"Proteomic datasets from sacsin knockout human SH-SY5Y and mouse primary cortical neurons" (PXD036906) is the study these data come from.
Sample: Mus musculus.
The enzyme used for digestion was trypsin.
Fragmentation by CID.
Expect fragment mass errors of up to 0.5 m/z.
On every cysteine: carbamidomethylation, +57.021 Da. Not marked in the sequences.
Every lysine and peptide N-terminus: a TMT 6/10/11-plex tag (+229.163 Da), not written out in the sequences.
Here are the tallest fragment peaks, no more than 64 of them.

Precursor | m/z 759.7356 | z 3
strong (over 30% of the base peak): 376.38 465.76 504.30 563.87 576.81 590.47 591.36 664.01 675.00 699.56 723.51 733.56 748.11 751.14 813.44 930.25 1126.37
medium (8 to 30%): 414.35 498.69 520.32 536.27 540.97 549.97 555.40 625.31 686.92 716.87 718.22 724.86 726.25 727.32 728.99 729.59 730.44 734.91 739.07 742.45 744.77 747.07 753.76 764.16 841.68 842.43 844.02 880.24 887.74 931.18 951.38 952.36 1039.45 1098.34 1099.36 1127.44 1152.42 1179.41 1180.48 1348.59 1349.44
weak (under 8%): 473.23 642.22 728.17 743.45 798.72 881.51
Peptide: AITPNPEQVFAECSQK [99%]
Mass error: -1.2 ppm
Backbone bonds with an ion: 10 of 15
From protein: Zinc finger ZZ-type and EF-hand domain-containing protein 1 (Zzef1, Q5SSH7)
Taxon: Mus musculus
Neutral mass: 2276.185 Da
Labelled peaks: 590.47 b(9)++ | 699.56 b(11)++ | 664.01 b(10)++ | 751.14 y(4) | 376.38 y(1) | 504.30 y(2) | 540.97 b(8)++ | 880.24 y(5) | 753.76 parent-H2O+++ | 951.38 y(6) | 764.16 b(12)++ | 726.25 b(5) | 887.74 b(14)++ | 549.97 y(7)++ | 844.02 b(13)++ | 414.35 b(2) | 727.32 b(5) 13C | 1098.34 y(7)